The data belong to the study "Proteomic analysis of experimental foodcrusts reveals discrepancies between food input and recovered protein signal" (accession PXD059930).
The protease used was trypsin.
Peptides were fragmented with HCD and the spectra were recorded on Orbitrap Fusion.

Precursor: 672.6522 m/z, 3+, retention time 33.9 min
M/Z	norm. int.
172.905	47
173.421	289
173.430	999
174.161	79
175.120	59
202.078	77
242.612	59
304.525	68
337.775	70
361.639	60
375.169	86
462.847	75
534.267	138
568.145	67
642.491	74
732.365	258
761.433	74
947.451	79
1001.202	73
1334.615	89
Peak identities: 175.120 [y1], 375.169 [b3], 534.267 [y4], 732.365 [y6], 947.451 [y9], 1334.615 [y12]
Possible peptides:
1. M(+15.99)NILGHMQQGGTPTPFDR: 90%
Formula: C85H134N26O27S2
Monoisotopic mass: 2014.9353 Da
Precursor error: -0.3 ppm
Cleavages seen: 6 of 17
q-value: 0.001
Source protein: ATP-dependent 6-phosphofructokinase (pfkmb, A0A1S3LCK1)
Taxon: Salmo salar
Order not fixed by the main ion series: M1-I3, L4-H6, M7-Q9, G10-T12, P13-T14, P15-D17